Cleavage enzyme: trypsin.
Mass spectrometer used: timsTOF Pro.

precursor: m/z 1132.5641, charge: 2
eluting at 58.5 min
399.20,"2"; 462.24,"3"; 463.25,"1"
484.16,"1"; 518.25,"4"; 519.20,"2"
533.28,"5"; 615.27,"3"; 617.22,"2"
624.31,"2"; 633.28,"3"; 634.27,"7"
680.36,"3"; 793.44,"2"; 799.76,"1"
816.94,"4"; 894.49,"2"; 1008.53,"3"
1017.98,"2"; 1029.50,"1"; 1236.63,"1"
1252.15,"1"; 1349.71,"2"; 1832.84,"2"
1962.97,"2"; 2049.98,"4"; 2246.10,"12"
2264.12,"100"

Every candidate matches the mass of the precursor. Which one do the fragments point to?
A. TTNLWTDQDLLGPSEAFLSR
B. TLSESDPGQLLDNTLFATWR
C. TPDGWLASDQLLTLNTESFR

B - TLSESDPGQLLDNTLFATWR.

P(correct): 99%
Labelled peaks:
mz,ion
462.24,y3
518.25,b5
533.28,y4
615.27,b6-H2O
633.28,b6
680.36,y5
793.44,y6
894.49,y7
1008.53,y8
1236.63,y10
1349.71,y11
1962.97,y17
2049.98,y18
2264.12,precursor